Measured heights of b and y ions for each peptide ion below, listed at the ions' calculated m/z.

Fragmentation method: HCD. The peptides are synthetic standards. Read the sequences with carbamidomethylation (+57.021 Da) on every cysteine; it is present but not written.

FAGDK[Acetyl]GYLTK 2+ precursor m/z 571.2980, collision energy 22
	147.11[7] y1
	219.11[56] b2
	248.16[13] y2
	276.13[5] b3
	361.24[9] y3
	376.22[1] y6^2+
	391.16[10] b4
	433.73[1] y7^2+
	462.25[36] y8^2+
	497.76[30] y9^2+
	524.31[3] y4
	561.27[7] b5
	581.33[18] y5
	618.29[2] b6
	751.43[16] y6
	781.35[5] b7
	866.46[7] y7
	894.44[6] b8
	923.48[100] y8
	994.52[16] y9
	995.48[7] b9

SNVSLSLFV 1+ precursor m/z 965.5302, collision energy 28
	202.08[98] b2
	265.15[50] y2
	301.15[100] b3
	388.18[64] b4
	501.27[100] b5
	588.30[72] b6
	701.38[48] b7
	848.45[52] b8

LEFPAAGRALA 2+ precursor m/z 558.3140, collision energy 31
	243.13[67] b2
	363.72[73] y8^2+
	390.20[5] b3
	437.25[23] y9^2+
	487.30[10] y5
	558.34[21] y6
	629.37[31] y7
	726.43[100] y8
	873.49[22] y9
	1002.54[3] y10

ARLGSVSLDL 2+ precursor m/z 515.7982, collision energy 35
	132.10[45] y1
	228.15[5] b2
	247.13[65] y2
	336.20[6] b7^2+
	341.23[1] b3
	360.21[2] y3
	392.74[2] b8^2+
	398.25[3] b4
	450.25[2] b9^2+
	485.28[15] b5
	584.35[47] b6
	671.38[94] b7
	784.47[53] b8
	899.49[100] b9

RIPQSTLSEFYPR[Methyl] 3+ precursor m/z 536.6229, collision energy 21
	189.13[2] y1
	270.19[4] b2
	286.19[24] y2
	291.67[4] b5^2+
	298.66[9] y4^2+
	342.20[12] b6^2+
	398.74[13] b7^2+
	406.70[14] y6^2+
	442.25[31] b8^2+
	449.25[41] y3
	463.24[14] y7^2+
	495.30[5] b4
	506.77[15] b9^2+
	580.31[12] b10^2+
	582.34[11] b5
	596.32[87] y4
	683.38[44] b6
	725.36[40] y5
	796.47[35] b7
	812.39[100] y6
	883.50[7] b8
	925.48[18] y7
	1012.54[13] b9
	1159.61[4] b10

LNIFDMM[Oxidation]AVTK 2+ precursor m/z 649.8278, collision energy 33
	147.11[4] y1
	228.13[100] b2
	248.16[10] y2
	341.22[9] b3
	347.23[5] y3
	418.27[7] y4
	565.30[4] y5
	696.34[11] y6
	811.37[26] y7
	958.44[39] y8
	1071.52[13] y9
	1185.56[3] y10

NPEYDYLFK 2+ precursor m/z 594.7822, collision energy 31
	147.11[46] y1
	212.10[22] b2
	294.18[75] y2
	341.15[13] b3
	407.27[26] y3
	537.76[100] y8^2+
	570.33[44] y4
	619.24[3] b5
	685.36[34] y5
	782.30[3] b6
	848.42[69] y6
	895.38[3] b7
	977.46[39] y7
	1074.51[9] y8